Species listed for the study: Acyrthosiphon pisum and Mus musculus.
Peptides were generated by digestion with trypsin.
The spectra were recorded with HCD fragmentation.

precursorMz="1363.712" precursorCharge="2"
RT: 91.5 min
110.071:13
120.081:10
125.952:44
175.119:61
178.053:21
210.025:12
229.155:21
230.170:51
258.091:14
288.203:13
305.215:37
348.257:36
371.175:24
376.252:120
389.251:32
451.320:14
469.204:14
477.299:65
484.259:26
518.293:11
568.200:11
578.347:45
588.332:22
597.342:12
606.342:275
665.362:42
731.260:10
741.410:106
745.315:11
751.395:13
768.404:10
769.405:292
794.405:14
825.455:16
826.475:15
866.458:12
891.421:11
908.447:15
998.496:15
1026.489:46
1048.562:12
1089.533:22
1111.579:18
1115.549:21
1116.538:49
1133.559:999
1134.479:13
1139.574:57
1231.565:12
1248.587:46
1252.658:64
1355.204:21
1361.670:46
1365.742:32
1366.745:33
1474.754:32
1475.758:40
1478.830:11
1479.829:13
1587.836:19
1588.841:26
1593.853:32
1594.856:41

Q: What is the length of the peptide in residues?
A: Number of residues: 20.

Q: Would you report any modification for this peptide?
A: Yes; a TMTpro tag on the N-terminus and carbamidomethylation on C6.

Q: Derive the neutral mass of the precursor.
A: Result 2725.409 Da; calc: (m/z − 1.00728) × 2.

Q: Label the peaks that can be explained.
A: 175.119 y1 +R; 288.203 y2 +L; 389.251 y3 +T; 518.293 y4 +E; 665.362 y5 +F; 794.405 y6 +E; 908.447 y7 +N; 1133.559 y9 +PQ; 1248.587 y10 +D; 1361.670 y11 +L; 1474.754 y12 +I; 1587.836 y13 +L; 376.252 b1 +(tmtpro)-A; 477.299 b2 +T; 606.342 b3 +E; 769.405 b4 +Y; 866.458 b5 +P; 1026.489 b6 +C(cam); 1139.574 b7 +L; 1252.658 b8 +L; 1365.742 b9 +I; 1478.830 b10 +L; 1593.853 b11 +D; 891.421 y7-17; 1115.549 y9-18; 1116.538 y9-17; 1231.565 y10-17; 588.332 b3-18; 751.395 b4-18; 348.257 a1; 578.347 a3; 741.410 a4; 998.496 a6; 1111.579 a7; 1355.204 precursor-17^2; 258.091 internal PC(cam); 371.175 internal PC(cam)L; 469.204 internal PQNE; 484.259 internal PC(cam)LL; 597.342 internal PC(cam)LLI; 745.315 internal PQNEFE; 120.081 imm. F; 305.215 intact tag; 1366.745 b9 13C; 1475.758 y12 13C; 1479.829 b10 13C; 1588.841 y13 13C; 1594.856 b11 13C

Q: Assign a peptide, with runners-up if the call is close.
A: (tmtpro)-ATEYPC(cam)LLILDPQNEFETLR
P(correct): 0.99

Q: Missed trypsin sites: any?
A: Count: 0.

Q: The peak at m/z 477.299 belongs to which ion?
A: It is b2 at m/z 477.299: the first 2 residues (AT), charge 1+.

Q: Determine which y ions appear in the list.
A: y1, y2, y3, y4, y5, y6, y7, y9, y10, y11, y12 and y13.

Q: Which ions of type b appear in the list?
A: b1, b2, b3, b4, b5, b6, b7, b8, b9, b10 and b11.